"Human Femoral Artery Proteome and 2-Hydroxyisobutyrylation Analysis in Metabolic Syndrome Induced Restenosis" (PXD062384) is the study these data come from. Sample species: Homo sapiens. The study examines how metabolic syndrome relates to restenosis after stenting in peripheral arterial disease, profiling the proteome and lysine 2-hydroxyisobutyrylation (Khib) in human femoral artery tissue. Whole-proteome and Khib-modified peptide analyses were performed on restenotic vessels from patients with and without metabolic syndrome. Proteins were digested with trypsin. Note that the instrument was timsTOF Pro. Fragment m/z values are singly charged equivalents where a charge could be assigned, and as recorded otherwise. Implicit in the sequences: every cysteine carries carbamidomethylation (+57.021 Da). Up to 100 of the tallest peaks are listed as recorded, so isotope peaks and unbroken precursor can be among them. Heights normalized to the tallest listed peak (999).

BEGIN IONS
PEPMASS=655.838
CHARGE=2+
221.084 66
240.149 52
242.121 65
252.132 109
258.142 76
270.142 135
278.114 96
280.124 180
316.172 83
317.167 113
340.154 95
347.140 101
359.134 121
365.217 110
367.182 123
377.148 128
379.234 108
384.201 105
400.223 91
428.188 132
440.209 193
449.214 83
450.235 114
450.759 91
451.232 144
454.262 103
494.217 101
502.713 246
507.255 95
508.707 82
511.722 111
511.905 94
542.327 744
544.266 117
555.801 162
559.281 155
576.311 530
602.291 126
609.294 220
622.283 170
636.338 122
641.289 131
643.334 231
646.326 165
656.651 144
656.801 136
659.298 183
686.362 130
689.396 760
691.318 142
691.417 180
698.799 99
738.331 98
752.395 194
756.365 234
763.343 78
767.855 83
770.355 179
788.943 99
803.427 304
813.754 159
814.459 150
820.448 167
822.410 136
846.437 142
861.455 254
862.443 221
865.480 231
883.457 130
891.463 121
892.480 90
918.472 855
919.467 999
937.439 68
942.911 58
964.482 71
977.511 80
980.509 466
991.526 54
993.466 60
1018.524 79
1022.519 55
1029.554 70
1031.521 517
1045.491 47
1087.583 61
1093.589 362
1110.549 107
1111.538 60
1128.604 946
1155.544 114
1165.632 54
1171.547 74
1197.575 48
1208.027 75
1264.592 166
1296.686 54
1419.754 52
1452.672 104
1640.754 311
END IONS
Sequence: (pyro)-QAPIGGDFPAVQK, 99%
Modifications: cyclisation to pyroglutamate on the N-terminus; Formula: C60H91N15O18; Share of listed intensity explained: 32%; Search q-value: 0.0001; From protein: Dystrophin (DMD, P11532); Residues: 2831-2843; Protein's organism: Homo sapiens; Measured neutral mass: 1309.661 Da; Order taken from the database: Q1-A2, P9-A10, V11-K13
Fragment annotation:
919.47 → y9 isotope
1128.60 → y11
918.47 → y9
689.40 → y6
542.33 → y5
861.46 → y8
280.12 → b3
622.28 → b7
555.80 → y11-H2O²⁺
450.24 → b5
252.13 → a3
507.26 → b6
258.14 → y2-NH3
937.44 → b10